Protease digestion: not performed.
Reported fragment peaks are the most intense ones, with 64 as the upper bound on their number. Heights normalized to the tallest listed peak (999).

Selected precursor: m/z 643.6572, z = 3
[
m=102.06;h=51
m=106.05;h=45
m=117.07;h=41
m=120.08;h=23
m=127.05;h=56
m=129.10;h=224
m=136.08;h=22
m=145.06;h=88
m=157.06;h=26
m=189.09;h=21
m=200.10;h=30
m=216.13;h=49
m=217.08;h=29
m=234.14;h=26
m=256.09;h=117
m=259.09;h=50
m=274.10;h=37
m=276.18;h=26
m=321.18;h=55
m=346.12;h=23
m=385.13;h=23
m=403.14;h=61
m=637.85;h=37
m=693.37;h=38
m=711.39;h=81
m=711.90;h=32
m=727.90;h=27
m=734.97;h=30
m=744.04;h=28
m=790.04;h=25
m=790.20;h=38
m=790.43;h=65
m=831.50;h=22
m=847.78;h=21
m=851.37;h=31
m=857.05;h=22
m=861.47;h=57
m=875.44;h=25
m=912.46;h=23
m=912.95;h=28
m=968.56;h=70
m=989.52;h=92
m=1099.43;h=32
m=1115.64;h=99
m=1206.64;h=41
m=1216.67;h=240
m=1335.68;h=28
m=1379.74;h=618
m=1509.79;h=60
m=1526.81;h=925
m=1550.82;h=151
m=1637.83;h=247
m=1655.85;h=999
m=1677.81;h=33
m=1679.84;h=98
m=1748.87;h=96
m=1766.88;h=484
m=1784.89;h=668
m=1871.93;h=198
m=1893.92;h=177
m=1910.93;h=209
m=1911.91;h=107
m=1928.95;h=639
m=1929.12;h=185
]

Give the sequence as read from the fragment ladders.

In neutral form, the 3+ precursor at m/z 643.6572 has a mass of 1927.950 Da.

We read the y series from the C-terminus, starting from water plus a proton (19.018):
y1 106.05: +87.03 = S
y2 234.14: +128.09 = K
y3 321.18: +87.04 = S
y(n) 831.50: +510.32 = a stretch of undetermined residues
y(n) 968.56: +137.06 = H
y(n) 1115.64: +147.08 = F
y(n) 1216.67: +101.03 = T
y(n) 1379.74: +163.07 = Y
y(n) 1526.81: +147.07 = F
y(n) 1655.85: +129.04 = E
y(n) 1784.89: +129.04 = E
y(n) 1871.93: +87.04 = S
Delta (MH+ - last y): 57.03 = G

b-ion series, N-terminus onward, starting at 1.007 (a proton):
b2 145.06: +144.05 = perhaps G + S (order unknown)
b3 274.10: +129.04 = E
b4 403.14: +129.04 = E

Partial sequence: GSEEFYTFH<510.32>SKS.

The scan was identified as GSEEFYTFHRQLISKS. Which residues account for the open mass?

RQLI weighs 510.328, for the gap of 510.32.
The peptide's calculated mass is 1927.943 Da.

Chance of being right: 99%
Marked peaks: imm. E (102.06), y(1) (106.05), a(2) (117.07), imm. F (120.08), b(2)-18 (127.05), imm. Y (136.08), b(2) (145.06), internal-SE-28 (189.09), y(2)-18 (216.13), internal-SE (217.08), y(2) (234.14), b(3)-18 (256.09), internal-EE (259.09), b(3) (274.10), y(3) (321.18), internal-SEE (346.12), b(4)-18 (385.13), b(4) (403.14), y(7) (831.50), b(15)^2+ (912.46), y(8) (968.56), y(9) (1115.64), y(10) (1216.67), y(11) (1379.74), y(12) (1526.81), y(13)-18 (1637.83), y(13) (1655.85), b(14)-18 (1677.81), y(14)-18 (1766.88), y(14) (1784.89), y(15) (1871.93), p (1928.95)